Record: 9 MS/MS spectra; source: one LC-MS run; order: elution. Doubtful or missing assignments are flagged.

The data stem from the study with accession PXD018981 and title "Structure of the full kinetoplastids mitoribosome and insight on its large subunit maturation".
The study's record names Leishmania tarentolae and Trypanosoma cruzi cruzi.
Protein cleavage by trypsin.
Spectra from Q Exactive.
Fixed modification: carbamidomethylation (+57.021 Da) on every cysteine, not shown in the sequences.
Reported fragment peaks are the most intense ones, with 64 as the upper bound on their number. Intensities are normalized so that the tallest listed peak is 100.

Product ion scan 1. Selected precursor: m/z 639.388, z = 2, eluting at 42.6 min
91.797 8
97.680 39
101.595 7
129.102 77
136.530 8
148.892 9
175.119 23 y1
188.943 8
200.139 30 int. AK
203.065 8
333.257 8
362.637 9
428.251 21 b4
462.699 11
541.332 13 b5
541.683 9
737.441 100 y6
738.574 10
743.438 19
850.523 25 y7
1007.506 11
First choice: LDAKLPTHVKR
Probability correct: 0.90

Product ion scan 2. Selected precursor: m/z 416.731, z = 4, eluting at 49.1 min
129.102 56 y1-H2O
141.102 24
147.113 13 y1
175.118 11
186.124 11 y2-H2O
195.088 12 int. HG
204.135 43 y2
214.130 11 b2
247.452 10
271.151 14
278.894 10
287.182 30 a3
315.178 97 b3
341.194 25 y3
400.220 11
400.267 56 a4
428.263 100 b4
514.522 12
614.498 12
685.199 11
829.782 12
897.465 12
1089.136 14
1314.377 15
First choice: RGTLPADYRPPVHGK
Probability correct: 0.90

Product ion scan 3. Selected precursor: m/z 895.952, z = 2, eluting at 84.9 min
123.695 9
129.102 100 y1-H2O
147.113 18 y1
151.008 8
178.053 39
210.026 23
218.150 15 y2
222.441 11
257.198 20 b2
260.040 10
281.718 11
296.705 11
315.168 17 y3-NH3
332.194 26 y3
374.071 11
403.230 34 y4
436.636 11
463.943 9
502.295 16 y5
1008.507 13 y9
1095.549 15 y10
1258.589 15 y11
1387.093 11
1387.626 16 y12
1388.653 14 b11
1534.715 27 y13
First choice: KKFEYSYEDVVANAK
Probability correct: 0.99

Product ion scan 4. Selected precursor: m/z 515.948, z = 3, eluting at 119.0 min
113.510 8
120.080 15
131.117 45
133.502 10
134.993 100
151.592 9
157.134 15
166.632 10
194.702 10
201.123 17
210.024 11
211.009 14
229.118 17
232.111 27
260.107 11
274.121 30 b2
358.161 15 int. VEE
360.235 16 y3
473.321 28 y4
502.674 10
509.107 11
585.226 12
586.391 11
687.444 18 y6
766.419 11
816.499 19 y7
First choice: LCVEEVETILGRK
Probability correct: 0.90

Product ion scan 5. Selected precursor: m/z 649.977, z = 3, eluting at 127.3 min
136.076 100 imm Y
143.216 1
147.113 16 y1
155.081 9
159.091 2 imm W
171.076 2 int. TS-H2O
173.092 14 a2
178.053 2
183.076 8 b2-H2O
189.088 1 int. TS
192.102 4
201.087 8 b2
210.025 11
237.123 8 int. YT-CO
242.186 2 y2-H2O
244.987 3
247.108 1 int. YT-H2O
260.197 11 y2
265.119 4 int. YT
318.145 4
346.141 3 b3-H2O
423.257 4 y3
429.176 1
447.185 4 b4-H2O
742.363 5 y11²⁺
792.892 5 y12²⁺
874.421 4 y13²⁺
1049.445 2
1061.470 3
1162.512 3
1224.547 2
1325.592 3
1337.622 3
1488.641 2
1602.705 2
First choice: EAYTSEEWREMLYLK
Probability correct: 0.90

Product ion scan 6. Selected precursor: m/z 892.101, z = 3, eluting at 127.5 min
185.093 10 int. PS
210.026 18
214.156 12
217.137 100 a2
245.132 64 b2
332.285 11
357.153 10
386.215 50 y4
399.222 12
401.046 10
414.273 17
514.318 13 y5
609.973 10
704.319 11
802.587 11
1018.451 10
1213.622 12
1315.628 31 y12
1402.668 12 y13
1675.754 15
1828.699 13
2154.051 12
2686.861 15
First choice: MIMPSLETLQQSPEMMAQNKPGGR
Probability correct: 0.60

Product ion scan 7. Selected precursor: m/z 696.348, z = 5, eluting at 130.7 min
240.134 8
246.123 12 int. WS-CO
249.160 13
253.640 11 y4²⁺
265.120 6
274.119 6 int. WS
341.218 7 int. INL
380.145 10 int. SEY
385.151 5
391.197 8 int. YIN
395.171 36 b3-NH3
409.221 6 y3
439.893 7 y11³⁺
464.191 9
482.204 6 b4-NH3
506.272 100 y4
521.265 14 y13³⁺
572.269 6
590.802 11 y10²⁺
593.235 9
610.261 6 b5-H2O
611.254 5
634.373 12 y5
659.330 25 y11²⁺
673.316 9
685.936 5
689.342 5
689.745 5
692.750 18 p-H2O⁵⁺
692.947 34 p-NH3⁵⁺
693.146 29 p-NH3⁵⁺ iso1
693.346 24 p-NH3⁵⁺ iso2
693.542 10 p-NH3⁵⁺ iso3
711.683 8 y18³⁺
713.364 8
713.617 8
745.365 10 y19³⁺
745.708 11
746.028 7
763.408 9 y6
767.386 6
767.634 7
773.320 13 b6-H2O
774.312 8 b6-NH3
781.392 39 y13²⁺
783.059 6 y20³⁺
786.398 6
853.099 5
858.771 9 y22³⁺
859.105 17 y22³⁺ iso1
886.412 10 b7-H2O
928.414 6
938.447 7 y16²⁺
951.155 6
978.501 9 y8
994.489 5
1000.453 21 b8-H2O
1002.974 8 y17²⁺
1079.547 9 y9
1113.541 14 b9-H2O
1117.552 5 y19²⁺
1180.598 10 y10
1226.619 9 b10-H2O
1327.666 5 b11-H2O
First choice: QPWSEYINLLTKEDAQPFHTTSQEKPAYR
Probability correct: 0.99

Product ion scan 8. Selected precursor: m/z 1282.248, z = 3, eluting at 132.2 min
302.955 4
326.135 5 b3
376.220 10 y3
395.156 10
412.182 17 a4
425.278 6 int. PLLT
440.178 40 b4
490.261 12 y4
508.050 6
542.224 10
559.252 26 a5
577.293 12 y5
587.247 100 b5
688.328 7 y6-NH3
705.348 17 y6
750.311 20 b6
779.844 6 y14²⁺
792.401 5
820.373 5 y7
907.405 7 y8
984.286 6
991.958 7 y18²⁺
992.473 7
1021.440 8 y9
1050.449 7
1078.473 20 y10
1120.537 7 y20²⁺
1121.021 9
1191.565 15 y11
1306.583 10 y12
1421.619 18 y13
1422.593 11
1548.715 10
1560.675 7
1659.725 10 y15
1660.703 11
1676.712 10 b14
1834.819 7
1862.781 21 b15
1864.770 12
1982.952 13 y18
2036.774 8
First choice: [-17.0265]-QVDNFYANNQYQHAWPLLTHDDLGNSDQSNQTK
Probability correct: 0.99

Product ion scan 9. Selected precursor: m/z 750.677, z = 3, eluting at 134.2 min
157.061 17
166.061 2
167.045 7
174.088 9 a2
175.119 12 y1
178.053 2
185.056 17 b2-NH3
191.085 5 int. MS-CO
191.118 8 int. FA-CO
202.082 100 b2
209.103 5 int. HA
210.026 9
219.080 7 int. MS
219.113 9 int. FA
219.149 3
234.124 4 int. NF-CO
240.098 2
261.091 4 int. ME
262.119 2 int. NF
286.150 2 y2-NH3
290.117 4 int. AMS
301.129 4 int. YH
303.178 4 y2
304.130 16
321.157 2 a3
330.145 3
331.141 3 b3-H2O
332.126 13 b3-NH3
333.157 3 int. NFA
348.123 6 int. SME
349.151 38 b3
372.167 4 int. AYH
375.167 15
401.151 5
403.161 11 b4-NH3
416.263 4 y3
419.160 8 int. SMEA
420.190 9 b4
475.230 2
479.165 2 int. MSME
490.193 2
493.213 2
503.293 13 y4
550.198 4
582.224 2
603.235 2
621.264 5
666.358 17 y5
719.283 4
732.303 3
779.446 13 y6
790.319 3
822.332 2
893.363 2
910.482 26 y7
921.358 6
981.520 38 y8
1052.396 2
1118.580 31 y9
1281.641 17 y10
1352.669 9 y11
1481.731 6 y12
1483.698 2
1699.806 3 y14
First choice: SNFAMSMEAYHAMLYSLQR
Probability correct: 0.99